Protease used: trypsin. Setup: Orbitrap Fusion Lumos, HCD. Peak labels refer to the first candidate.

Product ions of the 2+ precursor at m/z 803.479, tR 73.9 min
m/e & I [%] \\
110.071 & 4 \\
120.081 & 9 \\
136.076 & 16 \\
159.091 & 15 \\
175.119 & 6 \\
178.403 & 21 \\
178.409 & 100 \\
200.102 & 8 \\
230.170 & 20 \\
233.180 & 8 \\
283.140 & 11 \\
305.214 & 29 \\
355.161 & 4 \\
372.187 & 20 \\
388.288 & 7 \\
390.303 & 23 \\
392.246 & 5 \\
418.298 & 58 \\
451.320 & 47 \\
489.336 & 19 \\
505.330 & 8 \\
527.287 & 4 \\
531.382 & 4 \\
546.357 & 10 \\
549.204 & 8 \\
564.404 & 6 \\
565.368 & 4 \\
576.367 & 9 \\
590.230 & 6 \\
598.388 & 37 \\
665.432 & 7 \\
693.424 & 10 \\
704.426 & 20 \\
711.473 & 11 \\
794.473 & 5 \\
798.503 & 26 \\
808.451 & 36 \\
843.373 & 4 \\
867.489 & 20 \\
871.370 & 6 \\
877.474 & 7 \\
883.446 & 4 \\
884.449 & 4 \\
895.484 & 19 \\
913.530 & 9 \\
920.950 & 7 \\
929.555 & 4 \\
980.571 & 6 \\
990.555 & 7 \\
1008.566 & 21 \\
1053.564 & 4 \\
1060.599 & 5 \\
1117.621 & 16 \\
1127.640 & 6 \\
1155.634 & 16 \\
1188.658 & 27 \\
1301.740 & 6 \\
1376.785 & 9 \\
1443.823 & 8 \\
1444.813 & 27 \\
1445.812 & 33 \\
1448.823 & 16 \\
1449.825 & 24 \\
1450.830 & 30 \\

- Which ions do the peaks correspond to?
  451.320 (y1 +K[TMTpro]) | 598.388 (y2 +F) | 711.473 (y3 +I) | 798.503 (y4 +S) | 913.530 (y5 +D) | 1060.599 (y6 +F) | 1117.621 (y7 +G) | 1188.658 (y8 +A) | 418.298 (b1 +[TMTpro]-I) | 489.336 (b2 +A) | 546.357 (b3 +G) | 693.424 (b4 +F) | 808.451 (b5 +D) | 895.484 (b6 +S) | 1008.566 (b7 +I) | 1155.634 (b8 +F) | 877.474 (b6-H2O) | 990.555 (b7-H2O) | 390.303 (a1) | 665.432 (a4) | 867.489 (a6) | 980.571 (a7) | 1127.640 (a8) | 794.473 (p-H2O^2) | 120.081 (Imm-F) | 305.214 (intact tag)

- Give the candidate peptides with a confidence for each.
  [TMTpro]-IAGFDSIFK[TMTpro] (0.99)